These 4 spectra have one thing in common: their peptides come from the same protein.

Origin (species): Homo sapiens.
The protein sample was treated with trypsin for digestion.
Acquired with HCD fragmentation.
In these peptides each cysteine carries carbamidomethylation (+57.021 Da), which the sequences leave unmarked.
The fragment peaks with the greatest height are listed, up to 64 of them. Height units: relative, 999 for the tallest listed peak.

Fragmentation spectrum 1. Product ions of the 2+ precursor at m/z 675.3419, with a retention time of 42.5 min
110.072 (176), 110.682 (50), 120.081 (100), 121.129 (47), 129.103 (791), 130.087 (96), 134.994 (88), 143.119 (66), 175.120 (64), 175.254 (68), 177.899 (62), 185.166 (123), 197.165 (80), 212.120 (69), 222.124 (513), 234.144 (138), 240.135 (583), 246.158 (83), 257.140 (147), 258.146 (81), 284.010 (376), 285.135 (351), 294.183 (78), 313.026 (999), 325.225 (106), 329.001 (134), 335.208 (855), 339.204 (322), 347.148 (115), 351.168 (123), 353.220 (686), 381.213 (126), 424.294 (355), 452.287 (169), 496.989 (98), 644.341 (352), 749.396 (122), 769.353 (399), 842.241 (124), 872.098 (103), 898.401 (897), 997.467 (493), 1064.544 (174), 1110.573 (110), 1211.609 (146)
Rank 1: (pyro)-QKLVEEQMFSK
Confidence: 99%
Runners-up: nothing close
Peak annotations: 120.081: imm. F, 129.103: y1-H2O+, 130.087: y1-NH3+, 222.124: b2-H2O+, 234.144: y2+, 240.135: b2+, 325.225: a3+, 335.208: b3-H2O+, 353.220: b3+, 381.213: y3+, 424.294: a4+, 452.287: b4+, 769.353: y6+, 898.401: y7+, 997.467: y8+

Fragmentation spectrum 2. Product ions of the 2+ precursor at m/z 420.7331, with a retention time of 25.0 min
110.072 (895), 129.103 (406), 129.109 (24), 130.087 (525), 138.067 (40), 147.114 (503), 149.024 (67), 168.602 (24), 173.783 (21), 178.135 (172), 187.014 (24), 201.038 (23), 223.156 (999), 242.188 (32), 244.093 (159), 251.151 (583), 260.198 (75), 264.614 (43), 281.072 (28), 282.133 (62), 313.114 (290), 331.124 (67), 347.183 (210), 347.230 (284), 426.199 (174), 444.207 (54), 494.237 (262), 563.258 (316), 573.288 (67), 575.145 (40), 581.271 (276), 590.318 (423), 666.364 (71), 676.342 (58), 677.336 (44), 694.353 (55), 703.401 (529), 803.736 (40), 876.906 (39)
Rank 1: HINESLK
Confidence: 99%
Runners-up: nothing close
Peak annotations: 110.072: imm. H, 129.103: y1-H2O+, 130.087: y1-NH3+, 147.114: y1+, 223.156: a2+, 242.188: y2-H2O+, 244.093: NE internal, 251.151: b2+, 260.198: y2+, 282.133: b5-H2O++, 313.114: NES-H2O internal, 331.124: NES internal, 347.183: b3-H2O+, 347.230: y3+, 494.237: b4+, 563.258: b5-H2O+, 573.288: y5-NH3+, 581.271: b5+, 590.318: y5+, 666.364: a6+, 676.342: b6-H2O+, 694.353: b6+, 703.401: y6+

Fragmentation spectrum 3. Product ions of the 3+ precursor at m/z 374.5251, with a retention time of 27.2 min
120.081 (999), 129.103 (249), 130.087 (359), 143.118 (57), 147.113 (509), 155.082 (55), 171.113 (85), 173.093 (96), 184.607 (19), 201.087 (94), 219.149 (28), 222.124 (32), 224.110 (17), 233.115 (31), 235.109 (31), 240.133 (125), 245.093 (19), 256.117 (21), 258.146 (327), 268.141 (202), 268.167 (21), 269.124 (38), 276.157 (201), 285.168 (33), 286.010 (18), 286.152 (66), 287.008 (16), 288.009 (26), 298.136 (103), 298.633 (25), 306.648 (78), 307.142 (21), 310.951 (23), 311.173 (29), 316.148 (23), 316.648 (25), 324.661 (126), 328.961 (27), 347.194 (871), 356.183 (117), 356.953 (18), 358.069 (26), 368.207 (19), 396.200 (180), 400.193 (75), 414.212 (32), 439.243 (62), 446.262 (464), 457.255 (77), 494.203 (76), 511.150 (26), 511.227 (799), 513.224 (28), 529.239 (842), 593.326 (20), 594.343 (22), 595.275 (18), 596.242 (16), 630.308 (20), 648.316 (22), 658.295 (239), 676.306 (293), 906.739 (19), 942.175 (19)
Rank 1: ERQDFVAEK
Confidence: 99%
Runners-up: nothing close
Peak annotations: 120.081: imm. F, 129.103: y1-H2O+, 130.087: y1-NH3+, 143.118: VA-CO internal, 147.113: y1+, 171.113: VA internal, 173.093: AE-CO internal, 201.087: AE internal, 256.117: b4-H2O++, 258.146: y2-H2O+, 268.141: b2-H2O+, 269.124: b2-NH3+, 276.157: y2+, 285.168: RQ internal, 286.152: b2+, 347.194: y3+, 396.200: b3-H2O+, 400.193: RQD internal, 414.212: b3+, 446.262: y4+, 511.227: b4-H2O+, 529.239: b4+, 593.326: y5+, 648.316: a5+, 658.295: b5-H2O+, 676.306: b5+

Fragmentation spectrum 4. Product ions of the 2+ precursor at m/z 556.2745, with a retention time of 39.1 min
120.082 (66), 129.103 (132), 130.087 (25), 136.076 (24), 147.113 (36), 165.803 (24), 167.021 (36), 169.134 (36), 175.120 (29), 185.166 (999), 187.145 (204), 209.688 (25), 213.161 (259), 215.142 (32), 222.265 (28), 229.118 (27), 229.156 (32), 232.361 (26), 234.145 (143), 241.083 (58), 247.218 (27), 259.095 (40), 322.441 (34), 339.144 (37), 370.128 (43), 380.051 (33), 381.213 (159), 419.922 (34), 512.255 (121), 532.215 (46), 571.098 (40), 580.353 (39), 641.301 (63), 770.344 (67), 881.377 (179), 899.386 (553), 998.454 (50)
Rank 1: LVEEQ(deam)MFSK
Confidence: 99%
Runners-up: nothing close
Peak annotations: 120.082: imm. F, 129.103: y1-H2O+, 130.087: y1-NH3+, 147.113: y1+, 185.166: a2+, 213.161: b2+, 229.118: VE internal, 234.145: y2+, 241.083: EE-H2O internal, 259.095: EE internal, 381.213: y3+, 512.255: y4+, 641.301: y5+, 770.344: y6+, 881.377: y7-H2O+, 899.386: y7+, 998.454: y8+

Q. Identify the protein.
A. Cilia- and flagella-associated protein 53 (CFAP53, Q96M91).

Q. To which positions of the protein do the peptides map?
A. ERQDFVAEK (144-152), QKLVEEQMFSK (193-203), LVEEQMFSK (195-203), HINESLK (421-427).

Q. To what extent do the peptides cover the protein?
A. The peptides include 27 of the 514 residues of the protein (5%).